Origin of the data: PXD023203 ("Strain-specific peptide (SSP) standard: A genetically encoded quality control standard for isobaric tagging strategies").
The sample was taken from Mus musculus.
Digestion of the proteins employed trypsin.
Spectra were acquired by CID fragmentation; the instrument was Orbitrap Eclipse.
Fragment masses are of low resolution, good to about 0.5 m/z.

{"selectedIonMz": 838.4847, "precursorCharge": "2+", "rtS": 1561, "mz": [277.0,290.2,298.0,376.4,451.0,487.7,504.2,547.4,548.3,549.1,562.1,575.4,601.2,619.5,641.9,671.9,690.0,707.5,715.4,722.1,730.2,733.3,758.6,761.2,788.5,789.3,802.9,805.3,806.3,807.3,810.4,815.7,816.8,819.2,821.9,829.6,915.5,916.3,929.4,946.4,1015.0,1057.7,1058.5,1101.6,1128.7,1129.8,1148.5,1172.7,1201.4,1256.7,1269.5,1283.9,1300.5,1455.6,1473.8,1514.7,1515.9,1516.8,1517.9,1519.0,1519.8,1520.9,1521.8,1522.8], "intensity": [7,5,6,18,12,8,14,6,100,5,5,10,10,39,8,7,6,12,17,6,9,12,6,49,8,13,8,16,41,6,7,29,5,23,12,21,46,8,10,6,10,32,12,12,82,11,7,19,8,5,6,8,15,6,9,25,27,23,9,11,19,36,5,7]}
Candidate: (tmtpro)-AQAS(fo)APAQAPK(tmtpro) (fairly confident, 90%)
PTMs: a TMTpro tag on the N-terminus, formylation on S4 and a TMTpro tag on K11
Monoisotopic mass: 1674.9550 Da
Precursor error: -0.1 ppm
Intensity explained: 51%
Bond coverage: 8 of 10
Species: Mus musculus
Observed mass: 1674.955 Da
Order not shown by the fragments: S4-A5, P6-A7
Peak labels:
451.0  y1
548.3  y2
619.5  y3
915.5  y6
1101.6  y8
1172.7  y9
1300.5  y10
376.4  b1
504.2  b2
575.4  b3
761.2  b5
929.4  b7
1057.7  b8
1128.7  b9
641.9  y10-H2O++
547.4  a3
733.3  a5
829.6  precursor-H2O++
916.3  y6 isotope
1058.5  b8 isotope
1129.8  b9 isotope